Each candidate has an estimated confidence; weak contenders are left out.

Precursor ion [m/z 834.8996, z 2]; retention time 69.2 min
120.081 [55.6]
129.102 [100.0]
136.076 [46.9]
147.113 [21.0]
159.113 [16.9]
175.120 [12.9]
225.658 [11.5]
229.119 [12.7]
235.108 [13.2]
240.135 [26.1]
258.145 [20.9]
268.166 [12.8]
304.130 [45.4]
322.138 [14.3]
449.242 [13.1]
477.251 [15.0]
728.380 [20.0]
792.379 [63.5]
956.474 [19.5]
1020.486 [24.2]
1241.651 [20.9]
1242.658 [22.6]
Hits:
* FSSVEVDLPAM[+15.9949]MAQK	85%
PTMs: oxidation on M11; Molecular formula: C72H117N17O24S2; Calculated monoisotopic mass: 1667.7899 Da; Intensity explained: 70%; Cleavages seen: 6 of 14; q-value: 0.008; From protein: Dihydrolipoyl dehydrogenase (LOC544237, Q8GT30); Precursor neutral mass: 1667.785 Da; Order not shown by the fragments: F1-S2, V4-V6, D7-L8, P9-M11, M12-Q14
Fragment matches: immonium F (120.081), y1-H2O (129.102), y1 (147.113), int VE (229.119), b2 (235.108), y2-NH3 (258.145), b3-H2O (304.130), b3 (322.138), y4 (477.251), y7-CH4SO (728.380), y7 (792.379), b9-H2O (956.474), y9 (1020.486)

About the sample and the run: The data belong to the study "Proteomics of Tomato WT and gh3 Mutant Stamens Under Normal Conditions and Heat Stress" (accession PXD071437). Material from Solanum lycopersicum was analysed. The sample: strain: Micro-Tom; material: stamens from 10 mm floral buds. The sample was digested using trypsin. Instrument = Q Exactive.